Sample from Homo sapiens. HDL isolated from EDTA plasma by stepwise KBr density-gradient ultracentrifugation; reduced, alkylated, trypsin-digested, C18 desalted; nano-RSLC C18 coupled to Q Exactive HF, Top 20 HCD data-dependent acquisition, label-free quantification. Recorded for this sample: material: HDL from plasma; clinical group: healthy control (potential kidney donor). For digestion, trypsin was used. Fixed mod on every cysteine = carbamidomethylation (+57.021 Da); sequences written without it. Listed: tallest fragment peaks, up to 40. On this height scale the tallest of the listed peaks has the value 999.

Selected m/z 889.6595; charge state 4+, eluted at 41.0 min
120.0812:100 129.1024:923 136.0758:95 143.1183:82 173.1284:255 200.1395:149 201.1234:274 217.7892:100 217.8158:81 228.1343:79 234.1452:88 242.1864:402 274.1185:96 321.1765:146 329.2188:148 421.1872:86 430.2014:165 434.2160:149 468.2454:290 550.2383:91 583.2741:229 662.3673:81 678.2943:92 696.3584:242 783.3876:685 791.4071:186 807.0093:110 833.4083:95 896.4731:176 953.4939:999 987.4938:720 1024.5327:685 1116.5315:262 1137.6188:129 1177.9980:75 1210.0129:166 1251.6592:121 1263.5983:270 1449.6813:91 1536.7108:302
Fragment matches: 953.4939 = y9 | 129.1024 = y1-H2O | 1024.5327 = y10 | 783.3876 = y7 | 468.2454 = y4 | 201.1234 = b2 | 173.1284 = a2 | 696.3584 = y6 | 583.2741 = y5 | 896.4731 = y8 | 1210.0129 = b21 2+ | 200.1395 = internal LN-CO | 321.1765 = y3 | 1137.6188 = y11 | 1251.6592 = y12 | 807.0093 = b21 3+ | 120.0812 = immonium F | 136.0758 = immonium Y | 234.1452 = y2 | 228.1343 = internal LN
Ranked matches: {"LSNDMM[+15.9949]GSYAEM[+15.9949]KFDHTNSLNIAGLSLDFSSK": "low", "LSNDM[+15.9949]MGSYAEM[+15.9949]KFDHTNSLNIAGLSLDFSSK": "very low", "LSNDM[+15.9949]M[+15.9949]GSYAEMKFDHTNSLNIAGLSLDFSSK": "very low"}
Too few site-determining ions to place the modification firmly.
From protein: Apolipoprotein B-100 (APOB, P04114)
Protein positions: 1738-1769
Organism: Homo sapiens
Neutral mass: 3554.609 Da
Another precursor seems to contribute: LKSWFEPLVEDMQR [z=2] - 242.1864 = b2 | 329.2188 = b3 | 434.2160 = y3 | 662.3673 = b5 | 791.4071 = b6 | 987.4938 = y8 | 1116.5315 = y9 | 1263.5983 = y10 | 1449.6813 = y11 | 1536.7108 = y12